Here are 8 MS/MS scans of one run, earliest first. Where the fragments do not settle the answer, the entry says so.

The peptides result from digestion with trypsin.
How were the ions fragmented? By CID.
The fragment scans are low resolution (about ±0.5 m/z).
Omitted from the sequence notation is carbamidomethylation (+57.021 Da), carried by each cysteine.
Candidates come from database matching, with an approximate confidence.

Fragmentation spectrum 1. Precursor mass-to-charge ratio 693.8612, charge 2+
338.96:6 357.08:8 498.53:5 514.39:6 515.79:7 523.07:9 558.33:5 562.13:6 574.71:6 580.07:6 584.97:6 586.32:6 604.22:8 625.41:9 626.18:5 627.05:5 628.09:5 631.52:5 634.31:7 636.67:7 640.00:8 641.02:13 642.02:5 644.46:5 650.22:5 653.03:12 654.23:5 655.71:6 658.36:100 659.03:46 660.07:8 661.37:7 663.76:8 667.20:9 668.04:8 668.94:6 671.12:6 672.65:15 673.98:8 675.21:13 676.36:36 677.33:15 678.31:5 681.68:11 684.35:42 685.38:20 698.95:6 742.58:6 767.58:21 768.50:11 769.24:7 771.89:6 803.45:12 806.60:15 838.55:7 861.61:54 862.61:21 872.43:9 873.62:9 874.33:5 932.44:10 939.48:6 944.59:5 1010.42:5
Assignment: NAADAASNIQAALR picked at isotope +1
Est. probability: 35%
Runners-up: other - 65%
Peaks accounted for: y5 at 558.33; precursor-H2O^2 at 684.35; y8 at 872.43; b10-NH3 at 939.48; b11-NH3 at 1010.42

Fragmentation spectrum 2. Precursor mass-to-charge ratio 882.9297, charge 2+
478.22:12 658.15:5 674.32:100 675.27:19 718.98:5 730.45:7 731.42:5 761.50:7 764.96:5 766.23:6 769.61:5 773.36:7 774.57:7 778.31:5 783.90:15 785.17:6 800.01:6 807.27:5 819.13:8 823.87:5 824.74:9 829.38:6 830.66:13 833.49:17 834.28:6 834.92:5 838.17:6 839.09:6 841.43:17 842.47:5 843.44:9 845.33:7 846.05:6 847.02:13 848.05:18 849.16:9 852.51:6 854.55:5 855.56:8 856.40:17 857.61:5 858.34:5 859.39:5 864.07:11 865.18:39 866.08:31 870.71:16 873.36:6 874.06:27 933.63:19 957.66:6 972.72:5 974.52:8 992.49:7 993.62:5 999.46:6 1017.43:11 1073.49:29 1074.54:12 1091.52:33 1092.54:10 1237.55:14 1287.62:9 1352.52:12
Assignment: VVTIDGYEDVPVN[Deamidated]SEK
Est. probability: 90%
Peaks accounted for: y4 at 478.22; y6 at 674.32; y6 13C at 675.27; b7-H2O at 730.45; y7 at 773.36; y14^2 at 783.90; y15^2 at 833.49; precursor-H2O^2 at 874.06; b9-H2O at 974.52; b9 at 992.49; y9-H2O at 999.46; y9 at 1017.43; b10-H2O at 1073.49; b10-H2O 13C at 1074.54; b10 at 1091.52; b10 13C at 1092.54; y11 at 1237.55; b12 at 1287.62; y12 at 1352.52

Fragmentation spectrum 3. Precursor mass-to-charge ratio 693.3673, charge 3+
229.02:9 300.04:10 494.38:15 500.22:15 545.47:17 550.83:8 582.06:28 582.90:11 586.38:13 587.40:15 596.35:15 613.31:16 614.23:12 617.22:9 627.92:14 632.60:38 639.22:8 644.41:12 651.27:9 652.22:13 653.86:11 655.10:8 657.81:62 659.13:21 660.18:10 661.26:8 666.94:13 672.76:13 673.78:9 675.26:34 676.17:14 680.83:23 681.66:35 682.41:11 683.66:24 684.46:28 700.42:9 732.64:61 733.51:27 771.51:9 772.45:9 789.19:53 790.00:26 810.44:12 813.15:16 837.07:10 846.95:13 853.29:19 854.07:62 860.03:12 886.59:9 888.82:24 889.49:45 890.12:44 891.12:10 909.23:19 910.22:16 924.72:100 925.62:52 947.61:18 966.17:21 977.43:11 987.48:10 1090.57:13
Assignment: ALSLSDGDFAITDANGAVVLK picked at isotope +1
Est. probability: 90%
Peaks accounted for: y10^2 at 494.38; y11^2 at 550.83; y6 or y12^2 at 586.38; b6 or b12-H2O^2 at 587.40; b12^2 at 596.35; b7 at 644.41; b13^2 at 653.86; y7-H2O at 682.41; y7 at 700.42; y8 at 771.51; b17^2 at 810.44; y17^2 at 846.95; b18^2 at 860.03; y9 at 886.59; b20^2 at 966.17; b10 at 977.43; y10 at 987.48; b11 at 1090.57

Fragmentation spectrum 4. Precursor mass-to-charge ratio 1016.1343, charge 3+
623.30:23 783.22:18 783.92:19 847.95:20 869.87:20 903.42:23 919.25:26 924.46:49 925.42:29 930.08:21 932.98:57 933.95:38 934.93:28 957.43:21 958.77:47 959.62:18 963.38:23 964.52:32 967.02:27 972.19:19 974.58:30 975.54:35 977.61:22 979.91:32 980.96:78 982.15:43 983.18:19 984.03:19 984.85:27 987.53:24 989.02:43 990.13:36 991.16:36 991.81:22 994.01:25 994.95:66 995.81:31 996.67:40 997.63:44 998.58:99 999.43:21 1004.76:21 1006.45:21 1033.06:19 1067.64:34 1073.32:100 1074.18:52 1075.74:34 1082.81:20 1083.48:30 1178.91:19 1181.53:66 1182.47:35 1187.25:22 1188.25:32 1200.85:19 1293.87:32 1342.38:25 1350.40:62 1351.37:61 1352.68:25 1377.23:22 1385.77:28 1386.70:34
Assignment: SFHYLNQSSCIEVEGINDAEEYLATR picked at isotope +1
Est. probability: 90%
Peaks accounted for: y5 at 623.30; b13^2 at 783.22; b14^2 at 847.95; b16^2 at 932.98; b8 at 977.61; y17^2 at 991.81; y9 at 1067.64; b19^2 at 1083.48; y10 at 1181.53; y10 13C at 1182.47; b22^2 at 1293.87; b23^2 at 1350.40; b24^2 at 1385.77

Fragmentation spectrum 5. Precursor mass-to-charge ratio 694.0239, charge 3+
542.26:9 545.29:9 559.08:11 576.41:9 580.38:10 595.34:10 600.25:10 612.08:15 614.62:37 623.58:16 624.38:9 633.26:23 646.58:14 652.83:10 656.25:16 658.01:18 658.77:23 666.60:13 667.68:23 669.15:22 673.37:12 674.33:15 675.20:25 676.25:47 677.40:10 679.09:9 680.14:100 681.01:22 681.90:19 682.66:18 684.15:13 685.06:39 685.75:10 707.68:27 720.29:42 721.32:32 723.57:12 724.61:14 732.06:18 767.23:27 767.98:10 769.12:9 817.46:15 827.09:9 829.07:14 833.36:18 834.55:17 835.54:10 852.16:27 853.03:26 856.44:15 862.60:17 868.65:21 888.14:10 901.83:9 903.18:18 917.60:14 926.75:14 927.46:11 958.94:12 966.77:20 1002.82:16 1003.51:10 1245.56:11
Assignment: LLEDAFDQLSLLSEEDLK picked at isotope +2
Est. probability: 70%
Runners-up: other - 30%
Peaks accounted for: b5 at 542.26; b11-H2O^2 at 614.62; b11^2 at 623.58; y5 at 633.26; b12^2 at 680.14; y6 at 720.29; b13^2 at 723.57; y7 at 833.36; y16^2 at 926.75; b17^2 at 966.77; b11 at 1245.56

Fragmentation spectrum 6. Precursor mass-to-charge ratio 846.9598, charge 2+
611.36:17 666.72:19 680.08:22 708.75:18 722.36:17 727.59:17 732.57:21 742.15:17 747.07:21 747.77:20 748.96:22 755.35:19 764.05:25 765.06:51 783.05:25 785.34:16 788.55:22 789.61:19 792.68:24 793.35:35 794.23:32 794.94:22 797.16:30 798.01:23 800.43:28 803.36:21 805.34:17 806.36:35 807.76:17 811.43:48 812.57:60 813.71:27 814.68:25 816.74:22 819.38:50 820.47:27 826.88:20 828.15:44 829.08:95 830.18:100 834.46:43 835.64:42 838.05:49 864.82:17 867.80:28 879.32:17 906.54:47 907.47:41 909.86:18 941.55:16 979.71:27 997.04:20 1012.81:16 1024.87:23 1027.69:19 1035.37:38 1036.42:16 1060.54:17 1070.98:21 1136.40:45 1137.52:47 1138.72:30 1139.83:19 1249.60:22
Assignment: LSEILTEIQEFLEK picked at isotope +1
Est. probability: 85%
Runners-up: other - 15%
Peaks accounted for: y6 at 793.35; y7 at 906.54; y8 at 1035.37; y8 13C at 1036.42; y9 at 1136.40; y10 at 1249.60

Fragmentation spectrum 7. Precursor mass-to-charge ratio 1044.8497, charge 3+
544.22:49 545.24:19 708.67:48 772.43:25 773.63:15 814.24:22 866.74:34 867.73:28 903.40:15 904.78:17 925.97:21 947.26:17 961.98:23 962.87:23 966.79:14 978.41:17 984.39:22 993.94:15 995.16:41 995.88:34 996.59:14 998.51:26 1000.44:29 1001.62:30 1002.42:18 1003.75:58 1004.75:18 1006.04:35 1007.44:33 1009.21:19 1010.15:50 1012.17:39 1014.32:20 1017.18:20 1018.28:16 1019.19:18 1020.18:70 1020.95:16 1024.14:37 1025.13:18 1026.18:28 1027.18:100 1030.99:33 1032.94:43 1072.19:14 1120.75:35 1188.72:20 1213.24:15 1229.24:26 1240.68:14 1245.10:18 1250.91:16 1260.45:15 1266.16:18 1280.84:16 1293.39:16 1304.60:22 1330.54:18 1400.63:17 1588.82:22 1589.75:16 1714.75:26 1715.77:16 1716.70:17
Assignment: ESLAEAVNAVTSILGMQPCEGTEVVPSNAR picked at isotope +3
Est. probability: 40%
Runners-up: other - 60%
Peaks accounted for: y5 at 544.22; y5 13C at 545.24; y13^2 at 708.67; y14^2 at 772.43; b8 at 814.24; y16^2 at 866.74; b10 at 984.39; y27^2 at 1400.63; b17 or y16-NH3 at 1714.75

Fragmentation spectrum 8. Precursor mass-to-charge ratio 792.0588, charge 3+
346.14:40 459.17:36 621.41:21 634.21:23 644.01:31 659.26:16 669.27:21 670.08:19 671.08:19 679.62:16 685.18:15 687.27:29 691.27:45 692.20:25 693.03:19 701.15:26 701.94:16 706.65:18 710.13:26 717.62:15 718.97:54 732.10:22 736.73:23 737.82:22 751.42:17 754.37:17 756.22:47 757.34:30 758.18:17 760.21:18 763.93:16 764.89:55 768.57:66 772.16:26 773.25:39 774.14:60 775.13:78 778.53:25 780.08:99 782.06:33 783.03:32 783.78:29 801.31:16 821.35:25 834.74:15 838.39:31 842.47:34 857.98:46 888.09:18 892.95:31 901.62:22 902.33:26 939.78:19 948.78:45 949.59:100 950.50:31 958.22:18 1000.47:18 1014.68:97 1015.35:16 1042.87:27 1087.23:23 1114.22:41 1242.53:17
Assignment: AEEQQDPFELVADELSILGNR picked at isotope +1
Est. probability: 90%
Peaks accounted for: y3 at 346.14; y4 at 459.17; b11^2 at 644.01; y6 at 659.26; b12^2 at 679.62; b6 at 701.15; b13^2 at 736.73; y7-H2O at 754.37; b14^2 at 801.31; b15^2 at 857.98; y8 or b16^2 at 901.62; b17^2 at 958.22; b18^2 at 1014.68; b19^2 at 1042.87; y19^2 at 1087.23